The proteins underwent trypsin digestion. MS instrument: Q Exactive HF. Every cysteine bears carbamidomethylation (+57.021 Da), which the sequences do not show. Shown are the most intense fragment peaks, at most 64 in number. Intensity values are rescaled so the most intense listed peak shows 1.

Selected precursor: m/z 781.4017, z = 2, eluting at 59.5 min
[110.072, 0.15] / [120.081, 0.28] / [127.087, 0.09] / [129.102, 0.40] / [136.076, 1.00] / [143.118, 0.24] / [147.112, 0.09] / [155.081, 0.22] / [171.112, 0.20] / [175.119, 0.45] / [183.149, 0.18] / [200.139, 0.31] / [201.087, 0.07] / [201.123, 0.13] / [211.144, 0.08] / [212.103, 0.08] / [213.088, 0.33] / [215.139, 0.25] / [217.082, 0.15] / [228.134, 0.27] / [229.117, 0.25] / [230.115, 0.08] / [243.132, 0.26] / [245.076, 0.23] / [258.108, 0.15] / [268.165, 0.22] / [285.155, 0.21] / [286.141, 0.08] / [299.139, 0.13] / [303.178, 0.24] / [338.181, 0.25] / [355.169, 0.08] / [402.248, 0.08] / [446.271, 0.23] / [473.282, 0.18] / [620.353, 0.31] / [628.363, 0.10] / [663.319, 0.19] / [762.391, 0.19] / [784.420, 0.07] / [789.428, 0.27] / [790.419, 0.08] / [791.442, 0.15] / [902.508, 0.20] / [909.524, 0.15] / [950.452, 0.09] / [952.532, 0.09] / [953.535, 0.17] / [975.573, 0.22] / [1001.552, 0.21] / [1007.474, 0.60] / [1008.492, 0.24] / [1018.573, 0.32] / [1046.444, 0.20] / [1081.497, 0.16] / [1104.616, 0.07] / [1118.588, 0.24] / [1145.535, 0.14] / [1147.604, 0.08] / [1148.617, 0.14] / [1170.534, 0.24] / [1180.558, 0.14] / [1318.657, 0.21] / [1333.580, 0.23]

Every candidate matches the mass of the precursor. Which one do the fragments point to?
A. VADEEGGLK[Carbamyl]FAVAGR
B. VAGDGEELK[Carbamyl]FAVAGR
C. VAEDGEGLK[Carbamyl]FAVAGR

A, sequence VADEEGGLK[Carbamyl]FAVAGR.

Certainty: 90%
Interpreted peaks:
120.08	immonium F
143.12	a2+
171.11	b2+
175.12	y1+
228.13	internal GGL
286.14	b3+
303.18	y3+
402.25	y4+
473.28	y5+
620.35	y6+
791.44	y7+
1001.55	y10-NH3+
1018.57	y10+
1147.60	y11+